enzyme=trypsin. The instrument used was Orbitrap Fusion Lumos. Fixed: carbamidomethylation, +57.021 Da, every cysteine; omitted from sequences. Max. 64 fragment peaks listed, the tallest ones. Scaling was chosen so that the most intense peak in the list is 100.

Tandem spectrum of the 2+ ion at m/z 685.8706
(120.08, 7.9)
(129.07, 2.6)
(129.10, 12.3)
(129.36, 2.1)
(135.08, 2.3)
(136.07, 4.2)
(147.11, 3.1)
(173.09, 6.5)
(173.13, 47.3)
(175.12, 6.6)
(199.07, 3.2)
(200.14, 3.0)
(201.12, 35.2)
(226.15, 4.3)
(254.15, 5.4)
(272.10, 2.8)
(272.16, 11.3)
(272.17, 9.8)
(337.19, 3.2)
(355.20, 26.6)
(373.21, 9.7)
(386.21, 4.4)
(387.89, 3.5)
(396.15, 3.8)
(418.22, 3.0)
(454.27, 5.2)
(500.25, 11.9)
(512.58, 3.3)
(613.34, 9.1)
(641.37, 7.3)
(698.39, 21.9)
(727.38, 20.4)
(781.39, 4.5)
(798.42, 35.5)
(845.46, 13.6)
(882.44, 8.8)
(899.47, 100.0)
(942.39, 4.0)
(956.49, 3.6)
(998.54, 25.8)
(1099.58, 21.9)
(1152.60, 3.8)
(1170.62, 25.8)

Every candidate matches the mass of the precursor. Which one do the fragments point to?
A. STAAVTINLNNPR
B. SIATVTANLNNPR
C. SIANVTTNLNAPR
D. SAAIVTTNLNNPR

B, namely SIATVTANLNNPR.

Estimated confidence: secure, 99%
Peak labels:
  175.12 y1
  272.17 y2
  386.21 y3
  500.25 y4
  613.34 y5
  727.38 y6
  798.42 y7
  899.47 y8
  998.54 y9
  1170.62 y11
  201.12 b2
  272.16 b3
  373.21 b4
  1099.58 b11
  781.39 y7-NH3
  882.44 y8-NH3
  1152.60 y11-H2O
  254.15 b3-H2O
  355.20 b4-H2O
  454.27 b5-H2O
  173.13 a2
  173.09 AT internal